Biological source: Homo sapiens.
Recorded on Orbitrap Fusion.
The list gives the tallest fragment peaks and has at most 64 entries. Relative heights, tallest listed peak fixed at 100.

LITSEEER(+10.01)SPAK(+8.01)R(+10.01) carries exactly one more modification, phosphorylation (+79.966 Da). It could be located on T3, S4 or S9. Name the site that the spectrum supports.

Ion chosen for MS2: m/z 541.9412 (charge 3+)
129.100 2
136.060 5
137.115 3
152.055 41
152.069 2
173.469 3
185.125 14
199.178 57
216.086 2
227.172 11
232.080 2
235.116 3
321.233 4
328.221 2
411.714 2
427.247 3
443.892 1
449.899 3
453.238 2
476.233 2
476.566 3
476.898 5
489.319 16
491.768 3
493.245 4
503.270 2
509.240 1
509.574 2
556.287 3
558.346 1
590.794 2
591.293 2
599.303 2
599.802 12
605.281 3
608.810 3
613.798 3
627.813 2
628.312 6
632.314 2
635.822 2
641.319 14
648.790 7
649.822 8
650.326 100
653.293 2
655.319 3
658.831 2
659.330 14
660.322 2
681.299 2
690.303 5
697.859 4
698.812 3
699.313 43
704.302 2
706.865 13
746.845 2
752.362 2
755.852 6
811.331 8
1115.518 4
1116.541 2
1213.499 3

S9 is the site: LITSEEER(+10.01)S(+79.97)PAK(+8.01)R(+10.01). It is S9, and not S4, that fits y_6++ at 411.714, y_7++ at 476.233 and y_9++ at 605.281. S9 fits y_7++ at 476.233, y_9++ at 605.281 and y_10++ at 648.790; the alternative, T3, fails to.

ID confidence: near certain, 99%
Fragment matches: y_1 (185.125), a_2 (199.178), b_2 (227.172), y_2 (321.233), b_3 (328.221), y_6++ (411.714), y_7-H3PO4++ (427.247), y_7++ (476.233), y_4 (489.319), y_8-H3PO4++ (491.768), y_9-H3PO4++ (556.287), y_5-H3PO4 (558.346), y_10-H3PO4++ (599.802), y_9++ (605.281), y_10++ (648.790), y_11-H3PO4++ (650.326), b_6-H2O (655.319), y_11-H2O++ (690.303), y_11++ (699.313), y_12-H3PO4++ (706.865), y_12-H2O++ (746.845), y_12++ (755.852)